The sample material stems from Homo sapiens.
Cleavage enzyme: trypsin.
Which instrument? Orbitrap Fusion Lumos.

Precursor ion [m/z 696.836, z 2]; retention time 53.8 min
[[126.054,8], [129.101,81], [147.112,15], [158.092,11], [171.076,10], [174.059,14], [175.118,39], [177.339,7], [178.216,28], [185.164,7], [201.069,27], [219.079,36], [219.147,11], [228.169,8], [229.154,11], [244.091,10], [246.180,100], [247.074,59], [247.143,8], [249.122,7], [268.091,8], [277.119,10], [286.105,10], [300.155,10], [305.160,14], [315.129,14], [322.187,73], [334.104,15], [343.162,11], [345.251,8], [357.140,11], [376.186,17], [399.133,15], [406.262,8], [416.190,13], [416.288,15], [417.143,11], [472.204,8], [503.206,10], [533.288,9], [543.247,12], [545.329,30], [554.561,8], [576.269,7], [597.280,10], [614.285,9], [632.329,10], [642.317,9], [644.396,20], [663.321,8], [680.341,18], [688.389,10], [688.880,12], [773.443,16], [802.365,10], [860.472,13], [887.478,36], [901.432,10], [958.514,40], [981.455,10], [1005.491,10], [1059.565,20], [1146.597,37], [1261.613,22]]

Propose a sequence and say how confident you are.
MDSTANEVEAVKV (prob. 0.99)

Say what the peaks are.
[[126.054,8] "n/a", [129.101,81] "n/a", [147.112,15] "n/a", [158.092,11] "n/a", [171.076,10] "n/a", [174.059,14] "n/a", [175.118,39] "n/a", [177.339,7] "n/a", [178.216,28] "n/a", [185.164,7] "n/a", [201.069,27] "n/a", [219.079,36] "a2", [219.147,11] "n/a", [228.169,8] "y2-18", [229.154,11] "y2-17", [244.091,10] "int NE", [246.180,100] "y2", [247.074,59] "b2", [247.143,8] "n/a", [249.122,7] "n/a", [268.091,8] "n/a", [277.119,10] "n/a", [286.105,10] "n/a", [300.155,10] "int VEA", [305.160,14] "n/a", [315.129,14] "int ANE", [322.187,73] "n/a", [334.104,15] "b3", [343.162,11] "int NEV", [345.251,8] "y3", [357.140,11] "n/a", [376.186,17] "n/a", [399.133,15] "n/a", [406.262,8] "n/a", [416.190,13] "n/a", [416.288,15] "y4", [417.143,11] "b4-18", [472.204,8] "int NEVE", [503.206,10] "n/a", [533.288,9] "n/a", [543.247,12] "n/a", [545.329,30] "y5", [554.561,8] "n/a", [576.269,7] "n/a", [597.280,10] "n/a", [614.285,9] "n/a", [632.329,10] "n/a", [642.317,9] "n/a", [644.396,20] "y6", [663.321,8] "n/a", [680.341,18] "n/a", [688.389,10] "n/a", [688.880,12] "n/a", [773.443,16] "y7", [802.365,10] "n/a", [860.472,13] "n/a", [887.478,36] "y8", [901.432,10] "n/a", [958.514,40] "y9", [981.455,10] "n/a", [1005.491,10] "n/a", [1059.565,20] "y10", [1146.597,37] "y11", [1261.613,22] "y12"]